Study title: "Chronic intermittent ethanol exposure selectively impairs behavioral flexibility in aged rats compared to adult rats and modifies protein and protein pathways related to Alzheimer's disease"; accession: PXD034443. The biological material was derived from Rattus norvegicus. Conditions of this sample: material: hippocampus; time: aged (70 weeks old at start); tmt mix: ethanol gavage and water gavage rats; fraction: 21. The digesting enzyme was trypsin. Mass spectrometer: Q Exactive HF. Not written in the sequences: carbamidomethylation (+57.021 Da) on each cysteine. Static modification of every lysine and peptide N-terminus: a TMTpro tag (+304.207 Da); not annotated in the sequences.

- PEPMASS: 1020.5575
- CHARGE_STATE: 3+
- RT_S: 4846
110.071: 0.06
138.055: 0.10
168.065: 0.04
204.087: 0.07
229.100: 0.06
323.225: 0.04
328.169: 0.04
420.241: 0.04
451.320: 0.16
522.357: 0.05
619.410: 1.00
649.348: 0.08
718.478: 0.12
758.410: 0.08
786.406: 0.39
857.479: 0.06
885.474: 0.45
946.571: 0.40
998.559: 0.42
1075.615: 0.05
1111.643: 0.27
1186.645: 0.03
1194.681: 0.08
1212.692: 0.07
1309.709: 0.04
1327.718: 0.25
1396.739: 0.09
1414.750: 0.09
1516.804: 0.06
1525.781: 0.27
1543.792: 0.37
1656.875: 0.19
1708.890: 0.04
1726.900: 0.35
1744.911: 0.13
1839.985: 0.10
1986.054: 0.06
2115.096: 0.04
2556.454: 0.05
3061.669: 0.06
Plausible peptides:
1. DATGHVLLTDSELSLQEPMVPAK (confidence 99%)
PTMs: only the fixed ones
Chemical formula: C122[13C]14H225N29[15N]4O43S
Taxon: Rattus norvegicus
Labelled peaks:
* 451.320 = y1 +K
* 522.357 = y2 +A
* 619.410 = y3 +P
* 718.478 = y4 +V
* 946.571 = y6 +PM
* 1075.615 = y7 +E
* 420.241 = b1 +D
* 649.348 = b4 +ATG
* 786.406 = b5 +H
* 885.474 = b6 +V
* 998.559 = b7 +L
* 1111.643 = b8 +L
* 1212.692 = b9 +T
* 1327.718 = b10 +D
* 1414.750 = b11 +S
* 1543.792 = b12 +E
* 1656.875 = b13 +L
* 1186.645 = y8-NH3
* 1194.681 = b9-H2O
* 1309.709 = b10-H2O
* 1396.739 = b11-H2O
* 1525.781 = b12-H2O
* 758.410 = a5
* 857.479 = a6
* 229.100 = internal PM
* 328.169 = internal PMV
* 110.071 = immonium H